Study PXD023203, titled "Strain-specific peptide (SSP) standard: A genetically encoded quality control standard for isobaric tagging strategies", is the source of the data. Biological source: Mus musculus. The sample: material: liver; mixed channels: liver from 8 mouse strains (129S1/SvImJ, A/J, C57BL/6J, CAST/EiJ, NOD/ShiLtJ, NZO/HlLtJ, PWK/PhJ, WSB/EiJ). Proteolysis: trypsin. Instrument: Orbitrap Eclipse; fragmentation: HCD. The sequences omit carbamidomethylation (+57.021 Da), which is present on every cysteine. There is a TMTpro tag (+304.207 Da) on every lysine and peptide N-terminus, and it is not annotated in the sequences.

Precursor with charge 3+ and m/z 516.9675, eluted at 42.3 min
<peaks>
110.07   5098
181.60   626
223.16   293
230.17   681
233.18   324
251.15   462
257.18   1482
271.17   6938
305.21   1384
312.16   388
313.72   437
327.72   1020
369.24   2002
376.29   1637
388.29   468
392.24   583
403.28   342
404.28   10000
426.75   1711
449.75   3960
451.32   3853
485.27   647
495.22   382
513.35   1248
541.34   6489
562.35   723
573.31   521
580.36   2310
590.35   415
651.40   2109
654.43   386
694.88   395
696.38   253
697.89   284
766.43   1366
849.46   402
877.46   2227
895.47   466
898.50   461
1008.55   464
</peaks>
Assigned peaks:
mz,ion
110.07,Imm-H
223.16,internal HL-CO
251.15,internal HL
271.17,b2(2+)
305.21,tag ion
327.72,b3(2+)
376.29,a1
392.24,b4(2+)
404.28,b1
449.75,b5(2+)
451.32,y1
485.27,b6(2+)
495.22,internal HLT[Formyl]D
513.35,a2
541.34,b2
562.35,y2-H2O
573.31,y7(2+)
580.36,y2
651.40,y3
654.43,b3
766.43,y4
877.46,y5-H2O
895.47,y5
898.50,b5
1008.55,y6
Best candidate: VHLT[Formyl]DAEK (0.90)
PTMs: formylation on T4
Elemental formula: C56[13C]14H115N13[15N]4O21
Precursor mass error: +0.1 ppm
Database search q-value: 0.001
Neutral mass: 1547.881 Da
Residues whose order the peaks leave open: none